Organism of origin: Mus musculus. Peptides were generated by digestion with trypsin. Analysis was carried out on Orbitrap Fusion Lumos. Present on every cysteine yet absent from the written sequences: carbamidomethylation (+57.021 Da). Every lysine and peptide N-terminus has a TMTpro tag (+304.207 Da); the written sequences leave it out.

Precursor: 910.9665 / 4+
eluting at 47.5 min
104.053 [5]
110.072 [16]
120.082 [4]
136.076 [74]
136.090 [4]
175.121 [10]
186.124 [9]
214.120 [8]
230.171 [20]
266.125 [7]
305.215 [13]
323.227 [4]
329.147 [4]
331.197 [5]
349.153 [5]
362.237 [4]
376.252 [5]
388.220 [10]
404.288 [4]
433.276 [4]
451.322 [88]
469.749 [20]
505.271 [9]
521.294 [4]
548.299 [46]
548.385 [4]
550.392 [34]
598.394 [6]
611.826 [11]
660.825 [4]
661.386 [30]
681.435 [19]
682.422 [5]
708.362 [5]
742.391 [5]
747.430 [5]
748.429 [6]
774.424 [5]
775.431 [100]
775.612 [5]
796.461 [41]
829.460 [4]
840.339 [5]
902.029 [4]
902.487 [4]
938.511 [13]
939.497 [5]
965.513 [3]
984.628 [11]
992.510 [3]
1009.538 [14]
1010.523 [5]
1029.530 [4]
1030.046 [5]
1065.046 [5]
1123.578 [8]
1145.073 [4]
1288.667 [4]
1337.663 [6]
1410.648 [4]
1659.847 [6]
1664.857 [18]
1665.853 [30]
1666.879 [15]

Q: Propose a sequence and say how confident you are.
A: {"GADINYANVDGLTALHQACIDDNVDMVK": "99%"}

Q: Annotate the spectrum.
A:
Imm-M: 104.053
Imm-H: 110.072
Imm-Y: 136.076
int(NV-CO): 186.124
int(NV): 214.120
int(HQ): 266.125
whole tag: 305.215
int(NVD): 329.147
int(NYA): 349.153
b1: 362.237
b2: 433.276
y1: 451.322
b3: 548.299
y2: 550.392
b4: 661.386
y3: 681.435
b5: 775.431
y4: 796.461
b6: 938.511
b16++: 965.513
b7-NH3: 992.510
b7: 1009.538
b17++: 1029.530
b18++: 1065.046
b8: 1123.578
b19++: 1145.073
b10: 1337.663

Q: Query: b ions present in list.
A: b1, b2, b3, b4, b5, b6, b7, b8, b10, b16, b17, b18 and b19.

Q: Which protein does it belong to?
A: Protein phosphatase 1 regulatory subunit 12A (Ppp1r12a, Q9DBR7), residues 63 to 90.

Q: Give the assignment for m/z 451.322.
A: The m/z 451.322 peak is y1, meaning the last residue (K), charge 1+.

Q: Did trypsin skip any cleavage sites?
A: The peptide contains none.